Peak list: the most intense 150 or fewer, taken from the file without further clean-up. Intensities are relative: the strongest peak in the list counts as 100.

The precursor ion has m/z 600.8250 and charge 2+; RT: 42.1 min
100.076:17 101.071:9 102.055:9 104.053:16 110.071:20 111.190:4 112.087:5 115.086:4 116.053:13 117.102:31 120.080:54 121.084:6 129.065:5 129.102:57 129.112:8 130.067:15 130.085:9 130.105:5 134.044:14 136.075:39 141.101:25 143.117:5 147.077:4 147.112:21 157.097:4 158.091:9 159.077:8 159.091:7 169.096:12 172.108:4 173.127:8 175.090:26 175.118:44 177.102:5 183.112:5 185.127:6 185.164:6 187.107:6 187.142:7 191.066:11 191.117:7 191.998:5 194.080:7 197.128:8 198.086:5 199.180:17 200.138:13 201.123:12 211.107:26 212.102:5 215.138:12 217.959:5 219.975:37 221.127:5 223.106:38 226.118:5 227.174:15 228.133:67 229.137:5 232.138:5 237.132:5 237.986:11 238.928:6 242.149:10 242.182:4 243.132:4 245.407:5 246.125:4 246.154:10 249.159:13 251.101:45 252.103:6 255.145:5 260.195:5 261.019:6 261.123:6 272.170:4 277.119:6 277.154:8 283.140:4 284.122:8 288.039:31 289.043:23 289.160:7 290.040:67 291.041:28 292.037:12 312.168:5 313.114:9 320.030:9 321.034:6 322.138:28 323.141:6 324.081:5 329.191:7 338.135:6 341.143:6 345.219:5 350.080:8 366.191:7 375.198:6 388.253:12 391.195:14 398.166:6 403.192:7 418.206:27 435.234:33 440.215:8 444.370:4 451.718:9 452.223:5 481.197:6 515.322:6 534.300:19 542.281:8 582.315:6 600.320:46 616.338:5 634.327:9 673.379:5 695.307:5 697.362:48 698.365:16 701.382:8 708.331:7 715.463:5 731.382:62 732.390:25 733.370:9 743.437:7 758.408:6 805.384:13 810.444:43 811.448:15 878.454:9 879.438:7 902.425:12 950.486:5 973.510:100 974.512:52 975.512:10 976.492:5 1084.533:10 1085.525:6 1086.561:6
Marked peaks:
101.071	immonium Q
112.087	immonium R-NH3
129.112	immonium R
136.075	immonium Y
158.091	y1-NH3
175.118	y1
200.138	a2
211.107	b2-NH3
228.133	b2
229.137	b2 M+1
391.195	b3
418.206	y3-NH3
435.234	y3
440.215	internal-YLY
534.300	y4
697.362	y5
698.365	y5 M+1
810.444	y6
811.448	y6 M+1
973.510	y7
974.512	y7 M+1
975.512	y7 M+2
1084.533	y8-NH3
Call: VQYLYVPYR, very high, 99%
Molecular formula: C59H85N13O14 | Calculated monoisotopic mass: 1199.6339 Da | Share of listed intensity explained: 30% | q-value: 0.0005

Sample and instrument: Digestion protease: trypsin. The instrument was Q Exactive HF-X.